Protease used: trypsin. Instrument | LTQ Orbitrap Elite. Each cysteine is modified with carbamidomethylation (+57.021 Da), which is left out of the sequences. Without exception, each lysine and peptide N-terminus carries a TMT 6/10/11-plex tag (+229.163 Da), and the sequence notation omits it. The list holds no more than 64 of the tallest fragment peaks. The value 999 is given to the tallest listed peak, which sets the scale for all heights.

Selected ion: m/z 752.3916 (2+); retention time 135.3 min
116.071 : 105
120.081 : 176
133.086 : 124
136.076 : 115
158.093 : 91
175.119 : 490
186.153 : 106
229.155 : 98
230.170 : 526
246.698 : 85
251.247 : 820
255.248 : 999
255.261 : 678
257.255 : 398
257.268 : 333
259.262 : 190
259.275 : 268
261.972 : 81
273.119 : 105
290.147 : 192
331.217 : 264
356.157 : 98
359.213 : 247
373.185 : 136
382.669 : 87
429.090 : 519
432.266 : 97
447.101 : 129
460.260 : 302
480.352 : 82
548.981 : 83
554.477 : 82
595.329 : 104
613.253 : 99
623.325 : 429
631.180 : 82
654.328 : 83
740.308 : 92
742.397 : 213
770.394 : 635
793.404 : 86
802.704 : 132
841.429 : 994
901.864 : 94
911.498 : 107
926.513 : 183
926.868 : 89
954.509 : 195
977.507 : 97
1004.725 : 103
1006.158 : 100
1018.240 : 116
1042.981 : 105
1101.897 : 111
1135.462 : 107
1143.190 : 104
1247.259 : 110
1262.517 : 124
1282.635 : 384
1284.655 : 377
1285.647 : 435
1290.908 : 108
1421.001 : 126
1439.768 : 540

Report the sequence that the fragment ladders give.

The precursor appears at m/z 752.3916 with charge 2+; its neutral mass is 1502.769 Da.

b ions in order from the N-terminus, measured from a proton (1.007):
b1 359.213: +358.206 = E with the terminal +229.16
b2 460.260: +101.047 = T
b3 623.325: +163.065 = Y
b4 770.394: +147.069 = F
b5 841.429: +71.035 = A
b6 954.509: +113.080 = L/I
What is left from the last b ion to MH+ less water: 531.26 = a gap (residues unknown)

That gives ETYFAL(531.26 Da); these steps do not settle the rest. I and L are not distinguished.

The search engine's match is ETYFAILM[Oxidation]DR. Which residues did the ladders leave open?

Gap 531.26 -> LM[Oxidation]DR (531.248)
The whole peptide comes to 1502.764 Da, against 1502.769 measured.

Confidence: firm
Assignments: 841.43 is b5; 770.39 is b4; 230.17 is cleaved tag; 175.12 is y1; 623.33 is b3; 460.26 is b2; 331.22 is a1; 359.21 is b1; 742.40 is a4; 954.51 is b6; 290.15 is y2; 926.51 is a6; 120.08 is imm. F; 373.19 is y3-CH4SO; 136.08 is imm. Y; 273.12 is y2-NH3; 595.33 is a3; 432.27 is a2; 158.09 is y1-NH3